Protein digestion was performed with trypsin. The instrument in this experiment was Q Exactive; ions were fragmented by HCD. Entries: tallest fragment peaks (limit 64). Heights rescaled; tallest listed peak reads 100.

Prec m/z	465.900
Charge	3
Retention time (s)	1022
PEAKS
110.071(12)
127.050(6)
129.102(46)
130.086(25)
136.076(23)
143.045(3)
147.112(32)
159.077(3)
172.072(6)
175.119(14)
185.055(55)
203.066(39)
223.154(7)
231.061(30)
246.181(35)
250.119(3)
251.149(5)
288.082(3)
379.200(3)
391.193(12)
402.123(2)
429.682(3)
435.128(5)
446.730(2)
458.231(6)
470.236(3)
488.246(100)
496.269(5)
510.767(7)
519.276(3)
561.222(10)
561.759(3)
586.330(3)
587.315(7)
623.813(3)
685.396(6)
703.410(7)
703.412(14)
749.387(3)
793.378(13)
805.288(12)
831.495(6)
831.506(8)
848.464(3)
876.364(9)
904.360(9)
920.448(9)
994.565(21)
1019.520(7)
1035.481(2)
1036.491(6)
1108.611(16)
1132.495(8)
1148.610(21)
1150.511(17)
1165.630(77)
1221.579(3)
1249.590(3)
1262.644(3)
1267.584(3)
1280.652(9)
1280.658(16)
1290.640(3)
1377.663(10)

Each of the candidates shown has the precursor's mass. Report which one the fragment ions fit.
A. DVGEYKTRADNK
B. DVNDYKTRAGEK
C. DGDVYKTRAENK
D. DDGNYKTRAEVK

Answer: D

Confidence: 99%
Identified fragments: 1165.630: y10, 129.102: y1-H2O, 203.066: a2, 246.181: y2, 147.112: y1, 231.061: b2, 130.086: y1-NH3, 136.076: Imm-Y, 1148.610: y10-NH3, 994.565: y8, 1150.511: b10, 1280.658: y11, 1108.611: y9, 831.506: y7, 1132.495: b10-H2O, 703.410: y6, 685.396: y6-H2O, 172.072: internal GN, 1221.579: a11, 1249.590: b11, 288.082: b3, 1262.644: y11-H2O, 402.123: b4